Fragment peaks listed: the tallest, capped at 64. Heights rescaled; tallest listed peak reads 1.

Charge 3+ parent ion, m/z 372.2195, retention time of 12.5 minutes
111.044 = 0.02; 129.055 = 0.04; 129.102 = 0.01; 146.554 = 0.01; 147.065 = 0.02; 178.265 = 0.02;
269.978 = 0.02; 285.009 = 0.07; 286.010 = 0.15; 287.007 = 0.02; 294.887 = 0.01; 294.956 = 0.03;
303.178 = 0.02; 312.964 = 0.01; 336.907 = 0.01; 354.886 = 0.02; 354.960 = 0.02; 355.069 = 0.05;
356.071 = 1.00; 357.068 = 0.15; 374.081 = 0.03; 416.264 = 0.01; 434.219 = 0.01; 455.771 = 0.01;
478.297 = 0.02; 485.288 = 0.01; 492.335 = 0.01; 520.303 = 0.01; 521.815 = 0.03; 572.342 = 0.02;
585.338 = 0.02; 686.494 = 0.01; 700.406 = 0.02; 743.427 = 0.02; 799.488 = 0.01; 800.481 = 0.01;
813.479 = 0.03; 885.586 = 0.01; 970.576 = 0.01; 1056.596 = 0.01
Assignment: ERLQRVRSA
P(correct): 0.90
PTMs: none
Theoretical neutral mass: 1113.6367 Da
Error: -0.0 ppm
Matched intensity: 8%
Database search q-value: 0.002
Neutral mass: 1113.637 Da
Annotated peaks:
c2+	303.178
c3+	416.264
c7++	478.297
z8++	485.288
c8++	521.815
z5+	572.342
z6+	700.406
c6+	799.488
z7+	813.479

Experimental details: Source organism: Homo sapiens. Experimental condition: clinical group: acute myeloid leukemia; extract: HLA-bound peptides (immunoprecipitation). The peptides went into the measurement without being digested by a protease. Ions fragmented via EThcD.